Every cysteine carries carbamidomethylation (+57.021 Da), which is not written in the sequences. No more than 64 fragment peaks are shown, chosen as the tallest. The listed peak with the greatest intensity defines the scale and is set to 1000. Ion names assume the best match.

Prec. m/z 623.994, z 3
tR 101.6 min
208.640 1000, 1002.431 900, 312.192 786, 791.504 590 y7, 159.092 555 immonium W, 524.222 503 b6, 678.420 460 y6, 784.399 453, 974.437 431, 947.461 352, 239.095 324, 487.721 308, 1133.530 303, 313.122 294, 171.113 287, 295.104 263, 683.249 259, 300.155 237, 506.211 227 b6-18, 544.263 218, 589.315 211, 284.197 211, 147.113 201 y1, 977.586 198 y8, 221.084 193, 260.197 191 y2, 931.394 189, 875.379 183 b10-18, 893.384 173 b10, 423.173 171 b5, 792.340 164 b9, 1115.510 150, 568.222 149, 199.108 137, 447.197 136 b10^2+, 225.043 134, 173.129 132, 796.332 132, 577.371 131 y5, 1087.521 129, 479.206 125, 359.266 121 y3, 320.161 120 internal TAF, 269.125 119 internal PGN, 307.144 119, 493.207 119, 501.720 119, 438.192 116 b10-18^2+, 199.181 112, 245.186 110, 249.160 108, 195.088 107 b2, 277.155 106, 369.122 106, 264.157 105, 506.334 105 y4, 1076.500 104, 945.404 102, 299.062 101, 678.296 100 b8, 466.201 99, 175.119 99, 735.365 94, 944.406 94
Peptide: HGGGNTPGNTWLTAFVLK
ID confidence: firm
Chemical formula: C85H128N24O24
Calculated mass: 1868.9533 Da
From protein: Pregnancy zone protein (Pzp, Q61838)
Protein's organism: Mus musculus
Measured neutral mass: 1868.960 Da
Order not fixed by the main ion series: H1-G2, G3-N5, P7-G8

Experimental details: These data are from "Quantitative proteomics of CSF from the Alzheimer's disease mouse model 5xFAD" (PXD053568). Sample organism: Mus musculus. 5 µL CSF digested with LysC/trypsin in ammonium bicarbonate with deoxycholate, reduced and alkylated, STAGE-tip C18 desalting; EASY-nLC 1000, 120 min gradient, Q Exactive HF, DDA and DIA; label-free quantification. Sample details: material: cerebrospinal fluid. enzyme=trypsin. Acquired on Q Exactive HF with HCD.